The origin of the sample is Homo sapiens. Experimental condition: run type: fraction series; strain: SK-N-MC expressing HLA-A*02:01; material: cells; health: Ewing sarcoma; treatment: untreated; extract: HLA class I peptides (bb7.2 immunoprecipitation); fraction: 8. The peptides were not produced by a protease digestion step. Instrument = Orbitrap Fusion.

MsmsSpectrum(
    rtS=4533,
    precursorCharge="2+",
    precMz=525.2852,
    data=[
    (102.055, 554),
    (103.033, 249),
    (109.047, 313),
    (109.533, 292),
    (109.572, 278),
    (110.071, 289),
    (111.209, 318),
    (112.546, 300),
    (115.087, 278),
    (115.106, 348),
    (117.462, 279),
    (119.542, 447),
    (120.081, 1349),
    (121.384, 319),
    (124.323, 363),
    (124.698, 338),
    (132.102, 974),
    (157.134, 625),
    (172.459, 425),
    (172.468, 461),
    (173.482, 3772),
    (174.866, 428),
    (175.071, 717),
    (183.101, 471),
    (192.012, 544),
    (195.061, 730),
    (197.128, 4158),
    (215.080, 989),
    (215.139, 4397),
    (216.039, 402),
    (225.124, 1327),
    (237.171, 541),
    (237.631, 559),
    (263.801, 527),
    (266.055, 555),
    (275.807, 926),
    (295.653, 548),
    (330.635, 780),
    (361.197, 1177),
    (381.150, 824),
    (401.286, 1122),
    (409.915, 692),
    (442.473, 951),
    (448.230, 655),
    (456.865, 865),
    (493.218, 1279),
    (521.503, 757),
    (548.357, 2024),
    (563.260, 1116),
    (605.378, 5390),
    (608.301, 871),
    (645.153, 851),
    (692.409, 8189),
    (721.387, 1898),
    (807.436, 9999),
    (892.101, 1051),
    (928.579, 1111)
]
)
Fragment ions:
132.102	y(1)
401.286	y(3)
548.357	y(4)
605.378	y(5)
692.409	y(6)
807.436	y(7)
225.124	b(2)-H2O
102.055	a(1)
215.139	a(2)
361.197	int. GFR
448.230	int. SGFR
120.081	imm F
First choice: ELDSGFRLL - very high
Mods: none; Chemical formula: C47H76N12O15; Calculated monoisotopic mass: 1048.5553 Da; Error: +0.5 ppm; Matched intensity: 52%; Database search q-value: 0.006; Protein: Translin (TSN, Q15631); Measured neutral mass: 1048.556 Da; Residues the ladder does not order: E1-L2, R7-L8